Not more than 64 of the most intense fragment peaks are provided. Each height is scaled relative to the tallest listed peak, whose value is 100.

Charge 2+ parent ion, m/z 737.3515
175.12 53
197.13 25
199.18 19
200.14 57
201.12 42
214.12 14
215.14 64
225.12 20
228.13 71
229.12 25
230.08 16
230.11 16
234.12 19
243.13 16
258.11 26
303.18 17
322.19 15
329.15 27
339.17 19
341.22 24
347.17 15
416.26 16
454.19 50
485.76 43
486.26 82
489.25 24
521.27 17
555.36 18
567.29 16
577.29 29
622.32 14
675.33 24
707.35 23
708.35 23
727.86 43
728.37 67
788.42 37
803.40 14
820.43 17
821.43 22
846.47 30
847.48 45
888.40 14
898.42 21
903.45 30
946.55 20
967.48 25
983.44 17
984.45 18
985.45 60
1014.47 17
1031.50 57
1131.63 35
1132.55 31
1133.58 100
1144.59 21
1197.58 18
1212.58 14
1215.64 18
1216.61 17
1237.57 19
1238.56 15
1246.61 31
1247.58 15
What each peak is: [(521.27, "y4"), (622.32, "y5"), (898.42, "y7"), (985.45, "y8"), (1132.55, "y9"), (228.13, "b3"), (489.25, "b5"), (347.17, "y2-H2O"), (200.14, "a3")]
Best hit: AGVNFSEFTGVW(diox)K
How sure: probable
Competing matches: n/a
Chemical formula: C68H96N16O21
Theoretical neutral mass: 1472.6936 Da
Precursor error: -3.5 ppm
Backbone bonds with an ion: 6 of 12
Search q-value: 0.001
Observed mass: 1472.688 Da
Stretches of unproven order: A1-V3, E7-F8, G10-K13

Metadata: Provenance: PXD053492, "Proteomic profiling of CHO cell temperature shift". Sampled organism(s): Cricetulus griseus. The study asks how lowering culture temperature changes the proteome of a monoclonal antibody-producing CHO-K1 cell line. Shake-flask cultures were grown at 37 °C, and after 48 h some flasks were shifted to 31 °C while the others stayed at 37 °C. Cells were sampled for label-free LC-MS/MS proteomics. Sample conditions: strain: CHO-K1 (monoclonal antibody producing); material: cells; medium: SFM-II; treatment: 37 °C (no shift). Enzyme used for proteolysis: trypsin. The spectra come from Orbitrap Eclipse, and fragmentation was by HCD.